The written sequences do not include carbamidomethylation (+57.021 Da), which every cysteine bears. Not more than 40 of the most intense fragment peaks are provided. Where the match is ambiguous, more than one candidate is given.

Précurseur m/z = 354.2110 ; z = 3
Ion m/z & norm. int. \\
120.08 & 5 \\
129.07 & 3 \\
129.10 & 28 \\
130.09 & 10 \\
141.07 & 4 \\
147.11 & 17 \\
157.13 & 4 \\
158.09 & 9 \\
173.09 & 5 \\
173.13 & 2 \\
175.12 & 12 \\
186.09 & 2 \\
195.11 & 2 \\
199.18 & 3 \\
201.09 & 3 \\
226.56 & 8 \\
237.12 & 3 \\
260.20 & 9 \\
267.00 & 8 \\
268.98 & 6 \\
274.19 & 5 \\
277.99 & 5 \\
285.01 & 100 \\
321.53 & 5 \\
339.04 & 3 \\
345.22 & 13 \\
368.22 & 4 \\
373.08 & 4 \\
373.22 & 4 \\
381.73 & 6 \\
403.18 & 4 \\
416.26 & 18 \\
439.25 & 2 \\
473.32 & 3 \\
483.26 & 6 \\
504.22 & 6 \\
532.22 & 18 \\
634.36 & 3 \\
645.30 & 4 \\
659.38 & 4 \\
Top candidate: NALKM[+15.9949]NLIK (confidence 99%)
PTMs: oxidation on M5
Monoisotopic mass: 1059.6111 Da
Precursor mass error: +0.1 ppm
Matched intensity: 25%
Bond coverage: 5 of 8
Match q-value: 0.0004
Residues the ladder does not order: N1-A2, M5-L7
Peak identities:
* 147.11 = y1
* 260.20 = y2
* 634.36 = y5
* 381.73 = y6²⁺
* 186.09 = b2
* 129.10 = y1-H2O
* 130.09 = y1-NH3
* 373.22 = y6-NH3²⁺
* 158.09 = a2
Apparently also in the isolation window: MRDEIAAVR (3+), giving y1 175.12, y2 274.19, y3 345.22, b3 403.18, y4 416.26, b4 532.22, b5 645.30

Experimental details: Sample origin: Fomitopsis pinicola. Digestion protease: trypsin. The experiment used Orbitrap Exploris 480 as its mass spectrometer.